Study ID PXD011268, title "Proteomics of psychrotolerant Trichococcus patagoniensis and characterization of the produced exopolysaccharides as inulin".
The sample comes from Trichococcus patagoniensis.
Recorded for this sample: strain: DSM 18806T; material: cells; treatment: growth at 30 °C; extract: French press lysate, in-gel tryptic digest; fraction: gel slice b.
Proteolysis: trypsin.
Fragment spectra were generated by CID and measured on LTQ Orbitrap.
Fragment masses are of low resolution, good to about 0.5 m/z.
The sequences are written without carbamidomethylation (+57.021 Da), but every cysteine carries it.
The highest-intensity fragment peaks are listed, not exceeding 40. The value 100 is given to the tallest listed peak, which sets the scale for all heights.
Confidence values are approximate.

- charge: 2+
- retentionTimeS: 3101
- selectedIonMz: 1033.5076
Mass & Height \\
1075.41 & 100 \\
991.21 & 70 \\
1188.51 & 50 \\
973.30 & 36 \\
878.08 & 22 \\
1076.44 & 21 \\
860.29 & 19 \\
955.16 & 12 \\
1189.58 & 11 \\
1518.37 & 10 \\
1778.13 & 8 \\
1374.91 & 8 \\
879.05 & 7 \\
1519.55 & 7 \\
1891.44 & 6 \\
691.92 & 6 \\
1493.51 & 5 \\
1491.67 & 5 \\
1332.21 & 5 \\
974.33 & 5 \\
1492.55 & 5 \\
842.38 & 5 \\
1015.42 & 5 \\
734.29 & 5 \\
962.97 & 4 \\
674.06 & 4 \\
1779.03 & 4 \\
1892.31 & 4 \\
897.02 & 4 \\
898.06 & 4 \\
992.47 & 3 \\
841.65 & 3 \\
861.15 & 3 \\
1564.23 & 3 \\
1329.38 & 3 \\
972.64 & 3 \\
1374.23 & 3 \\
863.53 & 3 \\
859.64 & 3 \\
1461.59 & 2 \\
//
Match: AFDLTGSWLPDETMDVIR
Probability: 0.99
Modified residues: none | Elemental formula: C92H140N22O30S | Bond coverage: 8 of 17 | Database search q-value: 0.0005 | Residues whose order the peaks leave open: A1-T5, P10-E12, T13-M14, D15-I17
Annotation:
674.06: b7-H2O+
691.92: b7+
734.29: y6+
860.29: b8-H2O+
861.15: b8-H2O+ isotope
878.08: b8+
879.05: b8+ isotope
973.30: b9-H2O+
974.33: b9-H2O+ isotope
991.21: b9+
1075.41: y9+
1076.44: y9+ isotope
1188.51: y10+
1189.58: y10+ isotope
1332.21: b12+
1374.23: y11+
1461.59: y12+
1518.37: y13+
1519.55: y13+ isotope
1564.23: b14+
1891.44: b17+
1892.31: b17+ isotope